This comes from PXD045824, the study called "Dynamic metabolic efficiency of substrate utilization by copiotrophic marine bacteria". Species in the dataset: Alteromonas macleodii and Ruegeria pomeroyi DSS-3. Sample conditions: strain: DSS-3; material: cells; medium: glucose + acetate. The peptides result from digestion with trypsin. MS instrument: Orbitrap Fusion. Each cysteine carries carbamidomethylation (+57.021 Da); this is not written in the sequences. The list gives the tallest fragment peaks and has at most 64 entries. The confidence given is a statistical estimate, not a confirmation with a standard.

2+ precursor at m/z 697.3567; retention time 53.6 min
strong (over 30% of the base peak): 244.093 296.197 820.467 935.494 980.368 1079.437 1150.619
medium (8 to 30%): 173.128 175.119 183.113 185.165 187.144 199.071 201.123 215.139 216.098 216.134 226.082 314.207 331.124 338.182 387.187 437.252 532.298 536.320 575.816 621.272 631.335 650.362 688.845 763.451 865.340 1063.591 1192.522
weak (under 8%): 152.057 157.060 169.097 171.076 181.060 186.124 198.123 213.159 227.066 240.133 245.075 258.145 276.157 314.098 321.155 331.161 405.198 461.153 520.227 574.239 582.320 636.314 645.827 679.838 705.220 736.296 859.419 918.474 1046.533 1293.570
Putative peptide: NESKDGLNVVYR
Reliability: 99%
Elemental formula: C59H96N18O21
Calculated monoisotopic mass: 1392.6997 Da
Precursor mass error: -0.6 ppm
Share of listed intensity explained: 56%
Bonds covered: 10 of 11
Protein's organism: Ruegeria pomeroyi
Precursor neutral mass: 1392.699 Da
Ion assignments:
y1	175.119
SK-H2O internal	198.123
a2	216.098
SK internal	216.134
b2-H2O	226.082
b2-NH3	227.066
b2	244.093
b3-NH3	314.098
y2-NH3	321.155
b3	331.124
SKD internal	331.161
y2	338.182
y3	437.252
y9^2+	532.298
y4	536.320
y10^2+	575.816
y11-H2O^2+	631.335
y5	650.362
p-NH3^2+	688.845
y6	763.451
y7	820.467
y8-NH3	918.474
y8	935.494
y9	1063.591
y10	1150.619
Another precursor seems to contribute: VTLVDEDTDEEK, charge 2, m/z 696.82; its peaks: b2 201.123, y2 276.157, b3 314.207, y3 405.198, y4 520.227, y5 621.272, y6 736.296, y7 865.340, y8 980.368, y9 1079.437, y10 1192.522, y11 1293.570